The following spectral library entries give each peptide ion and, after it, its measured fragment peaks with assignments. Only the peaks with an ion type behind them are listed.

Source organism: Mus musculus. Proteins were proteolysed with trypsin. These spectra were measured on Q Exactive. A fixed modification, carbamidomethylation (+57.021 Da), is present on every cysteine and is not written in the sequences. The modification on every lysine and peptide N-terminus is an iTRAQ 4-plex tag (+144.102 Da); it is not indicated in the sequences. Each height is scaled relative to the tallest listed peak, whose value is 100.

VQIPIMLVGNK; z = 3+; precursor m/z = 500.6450
104.053 13 imm M
145.108 23 tag ion
244.177 5 b1
291.215 36 y1
372.236 47 b2
388.232 6 y2-NH3
405.257 16 y2
445.253 5 y3-NH3
457.325 10 a3
462.279 78 y3
485.320 100 b3
561.348 33 y4
582.373 10 b4
674.432 13 y5
695.458 57 b5
805.473 5 y6
826.498 17 b6
Assignment confidence: confident

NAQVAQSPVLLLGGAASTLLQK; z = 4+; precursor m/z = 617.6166
145.108 19 tag ion
169.134 28 int. PV-CO
186.087 14 int. GGA
197.128 28 int. PV
199.181 23 int. LL-CO
227.175 14 int. LL
228.134 15 int. QV
284.160 16 int. SPV
291.215 100 y1
310.212 29 int. PVL
401.263 33 y2-H2O
402.246 58 y2-NH3
419.274 55 y2
458.248 73 b3
532.358 98 y3
557.316 93 b4
628.354 55 b5
645.442 30 y4
746.490 20 y5
756.413 40 b6
825.434 30 b7-H2O
833.521 31 y6
843.444 52 b7
904.561 15 y7
1039.566 40 b9
1089.640 20 y10
1152.648 14 b10
Assignment confidence: confident

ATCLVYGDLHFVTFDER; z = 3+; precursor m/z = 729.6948
110.071 73 imm H
120.081 9 imm F
136.076 21 imm Y
145.109 13 tag ion
175.119 32 y1
216.146 6 b1
251.150 13 int. LH
257.140 10 int. HF-CO
285.135 13 int. HF
287.135 6 y2-NH3
304.161 100 y2
336.119 10 int. YGD
449.230 7 a3
477.225 35 b3
562.314 14 a4
590.309 58 b4
637.819 6 b10^2
661.383 6 a5
667.305 22 y5
689.378 56 b5
766.374 36 y6
852.441 11 b6
913.442 61 y7
1024.490 42 b8
1050.500 12 y8
1137.574 10 b9
Assignment confidence: confident